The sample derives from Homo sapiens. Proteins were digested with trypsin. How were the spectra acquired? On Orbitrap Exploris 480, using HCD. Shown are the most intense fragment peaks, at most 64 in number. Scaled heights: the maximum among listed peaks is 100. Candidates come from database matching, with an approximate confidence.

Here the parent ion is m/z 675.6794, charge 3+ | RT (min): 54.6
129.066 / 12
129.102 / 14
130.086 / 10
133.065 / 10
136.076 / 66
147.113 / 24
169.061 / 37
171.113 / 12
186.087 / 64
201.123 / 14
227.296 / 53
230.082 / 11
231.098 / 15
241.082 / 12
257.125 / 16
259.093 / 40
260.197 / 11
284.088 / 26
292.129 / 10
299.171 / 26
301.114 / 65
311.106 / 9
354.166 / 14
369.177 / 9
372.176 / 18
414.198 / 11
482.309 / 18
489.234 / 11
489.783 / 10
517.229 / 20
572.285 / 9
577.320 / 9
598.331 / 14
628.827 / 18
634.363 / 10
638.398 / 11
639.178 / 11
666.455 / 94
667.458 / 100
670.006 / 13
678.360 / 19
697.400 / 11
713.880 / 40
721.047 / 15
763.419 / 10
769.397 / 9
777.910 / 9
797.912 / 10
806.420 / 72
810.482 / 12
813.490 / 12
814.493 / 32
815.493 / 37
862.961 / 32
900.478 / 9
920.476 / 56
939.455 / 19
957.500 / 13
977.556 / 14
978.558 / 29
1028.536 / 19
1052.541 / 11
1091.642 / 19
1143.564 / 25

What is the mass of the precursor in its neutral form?
Result 2024.016 Da; calc: (m/z − 1.00728) × 3.

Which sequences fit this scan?
GQDLGQAVLDAGHSVSTLEK 99%

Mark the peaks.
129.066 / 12 internal-AG
129.102 / 14 y1-H2O
130.086 / 10 y1-NH3
133.065 / 10 n/a
136.076 / 66 n/a
147.113 / 24 y1
169.061 / 37 b2-NH3
171.113 / 12 internal-LG
186.087 / 64 b2
201.123 / 14 n/a
227.296 / 53 n/a
230.082 / 11 n/a
231.098 / 15 n/a
241.082 / 12 n/a
257.125 / 16 internal-GQA
259.093 / 40 n/a
260.197 / 11 n/a
284.088 / 26 b3-NH3
292.129 / 10 n/a
299.171 / 26 internal-LGQ
301.114 / 65 b3
311.106 / 9 n/a
354.166 / 14 n/a
369.177 / 9 n/a
372.176 / 18 n/a
414.198 / 11 b4
482.309 / 18 n/a
489.234 / 11 n/a
489.783 / 10 n/a
517.229 / 20 n/a
572.285 / 9 y11(2+)
577.320 / 9 y5
598.331 / 14 n/a
628.827 / 18 y12(2+)
634.363 / 10 n/a
638.398 / 11 n/a
639.178 / 11 n/a
666.455 / 94 n/a
667.458 / 100 n/a
670.006 / 13 precursor-NH3(3+)
678.360 / 19 y13(2+)
697.400 / 11 n/a
713.880 / 40 y14(2+)
721.047 / 15 n/a
763.419 / 10 y7
769.397 / 9 n/a
777.910 / 9 y15(2+)
797.912 / 10 y16-NH3(2+)
806.420 / 72 y16(2+)
810.482 / 12 n/a
813.490 / 12 n/a
814.493 / 32 n/a
815.493 / 37 n/a
862.961 / 32 y17(2+)
900.478 / 9 y8
920.476 / 56 y18(2+)
939.455 / 19 n/a
957.500 / 13 y9
977.556 / 14 n/a
978.558 / 29 n/a
1028.536 / 19 y10
1052.541 / 11 n/a
1091.642 / 19 n/a
1143.564 / 25 y11

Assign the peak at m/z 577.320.
m/z 577.320 is y5: the last 5 residues (STLEK), charge 1+.

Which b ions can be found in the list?
b2, b3 and b4.